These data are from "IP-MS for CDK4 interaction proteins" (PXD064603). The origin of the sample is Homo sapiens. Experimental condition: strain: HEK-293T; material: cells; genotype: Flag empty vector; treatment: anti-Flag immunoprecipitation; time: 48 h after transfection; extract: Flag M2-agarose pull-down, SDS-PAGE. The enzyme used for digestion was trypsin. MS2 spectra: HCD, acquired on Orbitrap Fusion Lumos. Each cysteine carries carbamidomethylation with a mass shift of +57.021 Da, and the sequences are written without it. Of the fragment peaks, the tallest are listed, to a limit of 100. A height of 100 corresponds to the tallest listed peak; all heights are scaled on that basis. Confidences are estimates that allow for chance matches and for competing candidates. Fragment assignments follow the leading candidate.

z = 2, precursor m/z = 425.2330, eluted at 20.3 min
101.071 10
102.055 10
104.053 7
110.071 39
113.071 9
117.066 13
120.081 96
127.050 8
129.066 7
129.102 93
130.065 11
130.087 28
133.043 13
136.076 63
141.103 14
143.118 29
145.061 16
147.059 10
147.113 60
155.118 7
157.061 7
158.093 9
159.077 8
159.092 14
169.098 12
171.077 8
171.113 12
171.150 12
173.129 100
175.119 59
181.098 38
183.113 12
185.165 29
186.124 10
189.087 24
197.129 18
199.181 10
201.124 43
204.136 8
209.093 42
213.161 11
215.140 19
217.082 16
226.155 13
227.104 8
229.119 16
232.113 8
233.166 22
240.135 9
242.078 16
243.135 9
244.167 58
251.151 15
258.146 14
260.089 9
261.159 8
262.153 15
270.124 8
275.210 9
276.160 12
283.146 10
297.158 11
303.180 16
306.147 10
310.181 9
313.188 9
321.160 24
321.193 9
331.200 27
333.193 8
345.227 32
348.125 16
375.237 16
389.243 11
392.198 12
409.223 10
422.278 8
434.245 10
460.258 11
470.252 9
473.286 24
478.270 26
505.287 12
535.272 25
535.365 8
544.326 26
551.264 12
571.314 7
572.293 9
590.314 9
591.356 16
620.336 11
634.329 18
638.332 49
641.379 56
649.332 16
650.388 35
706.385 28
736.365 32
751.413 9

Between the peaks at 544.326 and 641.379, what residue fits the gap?
The gap amounts to 97.053; the matching residue is proline (P) at residue mass 97.053.

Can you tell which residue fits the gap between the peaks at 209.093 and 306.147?
They sit 97.054 apart, and that matches proline (P) (residue mass 97.053).

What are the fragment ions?
101.071 [imm(Q)], 158.093 [y1-NH3], 175.119 [y1], 181.098 [a2], 209.093 [b2], 306.147 [b3], 321.193 [y6^2], 345.227 [y3], 473.286 [y4], 544.326 [y5], 641.379 [y6]

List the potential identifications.
[Gln->pyro-Glu]-QPPAQGLR
Probability: 0.95

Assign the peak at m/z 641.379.
Peak at m/z 641.379, assigned y6: the last 6 residues (PAQGLR), charge 1+.

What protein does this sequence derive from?
Reduced folate transporter (SLC19A1, P41440), residues 466 to 473.

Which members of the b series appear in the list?
b2 and b3.

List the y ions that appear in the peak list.
y1, y3, y4, y5 and y6.